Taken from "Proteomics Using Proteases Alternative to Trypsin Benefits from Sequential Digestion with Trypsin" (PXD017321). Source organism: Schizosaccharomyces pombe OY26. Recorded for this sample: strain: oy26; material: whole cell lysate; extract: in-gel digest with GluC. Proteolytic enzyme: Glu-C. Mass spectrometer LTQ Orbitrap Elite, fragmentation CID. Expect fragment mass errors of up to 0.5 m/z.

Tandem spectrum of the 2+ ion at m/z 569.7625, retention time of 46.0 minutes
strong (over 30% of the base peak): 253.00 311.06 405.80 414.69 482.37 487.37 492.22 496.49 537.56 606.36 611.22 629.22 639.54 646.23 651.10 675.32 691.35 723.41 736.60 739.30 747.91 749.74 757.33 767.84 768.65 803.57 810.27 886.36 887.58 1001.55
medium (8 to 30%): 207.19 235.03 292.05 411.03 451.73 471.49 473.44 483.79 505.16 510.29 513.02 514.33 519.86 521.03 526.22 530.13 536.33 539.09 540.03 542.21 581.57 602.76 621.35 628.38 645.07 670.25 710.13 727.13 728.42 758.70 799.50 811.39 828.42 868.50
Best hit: HDSAFAKAYE (prob. 0.99)
Chemical formula: C51H71N13O17
Error: +1.2 ppm
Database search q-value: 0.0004
Species: Schizosaccharomyces pombe
Neutral mass: 1137.510 Da
What each peak is:
235.03	b2-18
253.00	b2
311.06	y2
411.03	b4
510.29	y4
611.22	b6-18
629.22	b6
728.42	y6
739.30	b7-18
757.33	b7
828.42	b8
886.36	y8
1001.55	y9